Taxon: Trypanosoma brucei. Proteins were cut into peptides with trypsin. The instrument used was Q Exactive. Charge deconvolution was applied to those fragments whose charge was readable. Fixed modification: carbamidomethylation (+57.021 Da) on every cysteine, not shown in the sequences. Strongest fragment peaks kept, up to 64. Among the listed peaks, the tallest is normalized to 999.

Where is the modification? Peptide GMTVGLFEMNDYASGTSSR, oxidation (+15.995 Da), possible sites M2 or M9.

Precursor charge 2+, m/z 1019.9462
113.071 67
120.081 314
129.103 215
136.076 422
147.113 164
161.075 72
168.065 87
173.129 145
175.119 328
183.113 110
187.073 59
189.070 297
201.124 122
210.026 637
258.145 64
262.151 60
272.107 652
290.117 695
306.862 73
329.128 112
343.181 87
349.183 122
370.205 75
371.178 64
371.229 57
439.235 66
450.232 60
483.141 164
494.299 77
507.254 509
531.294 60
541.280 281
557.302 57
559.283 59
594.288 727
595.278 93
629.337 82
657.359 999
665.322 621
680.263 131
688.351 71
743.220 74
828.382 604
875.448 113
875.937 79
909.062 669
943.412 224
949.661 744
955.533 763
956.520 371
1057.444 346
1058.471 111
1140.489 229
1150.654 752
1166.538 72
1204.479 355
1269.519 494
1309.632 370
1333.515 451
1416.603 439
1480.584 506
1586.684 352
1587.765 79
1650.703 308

The observation of b3 at 290.117, y12 at 1333.515 and y13 at 1480.584 is consistent with M9 and inconsistent with M2. The modification is assigned to M9: GMTVGLFEM(+15.99)NDYASGTSSR.

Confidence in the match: 99%
Assigned peaks: y1 175.119, y2 262.151, y3 349.183, y4 450.232, y5 507.254, y6 594.288, y7 665.322, y8 828.382, y9 943.412, y10 1057.444, y11 1204.479, y12 1333.515, y13 1480.584, y15 1650.703, b2 189.070, b3 290.117, b6 559.283, y11-CH4SO 1140.489, y13-CH4SO 1416.603, b3-H2O 272.107, b4-H2O 371.178, b6-H2O 541.280, b7-H2O 688.351, a2 161.075, a6 531.294, int(TV-CO) 173.129, int(TV-H2O) 183.113, int(TV) 201.124, int(TVG) 258.145, int(TVGL) 371.229, immonium F 120.081, immonium Y 136.076